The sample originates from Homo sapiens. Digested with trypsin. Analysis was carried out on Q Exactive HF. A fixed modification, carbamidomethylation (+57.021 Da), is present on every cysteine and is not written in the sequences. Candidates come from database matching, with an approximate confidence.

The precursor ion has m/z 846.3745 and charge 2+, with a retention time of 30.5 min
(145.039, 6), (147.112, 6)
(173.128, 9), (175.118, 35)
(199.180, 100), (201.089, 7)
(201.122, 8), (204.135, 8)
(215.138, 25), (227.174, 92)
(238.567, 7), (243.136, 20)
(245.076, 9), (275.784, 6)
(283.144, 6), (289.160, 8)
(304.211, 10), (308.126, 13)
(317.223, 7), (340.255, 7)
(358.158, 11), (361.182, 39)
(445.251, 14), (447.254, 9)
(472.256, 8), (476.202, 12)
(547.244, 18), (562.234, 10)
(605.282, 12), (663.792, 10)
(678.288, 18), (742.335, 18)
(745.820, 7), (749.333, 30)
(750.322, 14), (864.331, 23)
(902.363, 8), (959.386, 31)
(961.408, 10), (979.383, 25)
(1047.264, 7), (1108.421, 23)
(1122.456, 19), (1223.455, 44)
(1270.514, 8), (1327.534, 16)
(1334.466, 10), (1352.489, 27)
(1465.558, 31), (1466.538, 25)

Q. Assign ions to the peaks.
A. 175.118 y1 +R; 361.182 y3 +AD; 476.202 y4 +D; 547.244 y5 +A; 678.288 y6 +M; 749.333 y7 +A; 979.383 y9 +N(deam)D; 1108.421 y10 +E; 1223.455 y11 +D; 1352.489 y12 +E; 1465.558 y13 +L; 227.174 b2 +II; 340.255 b3 +L; 1334.466 y12-18; 199.180 a2; 245.076 ED internal; 358.158 LED internal

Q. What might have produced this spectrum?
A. IILEDEN(deam)DAMADADR
Confidence in the match: highly likely

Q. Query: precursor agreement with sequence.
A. Referenced to the computed m/z of 846.3751, the error is -0.7 ppm.

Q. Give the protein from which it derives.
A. Protein MENT (MENT, Q9BUN1), residues 62 to 76.

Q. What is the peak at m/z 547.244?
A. The peak at m/z 547.244 is the ion y5, which here means the last 5 residues (ADADR), charge 1+.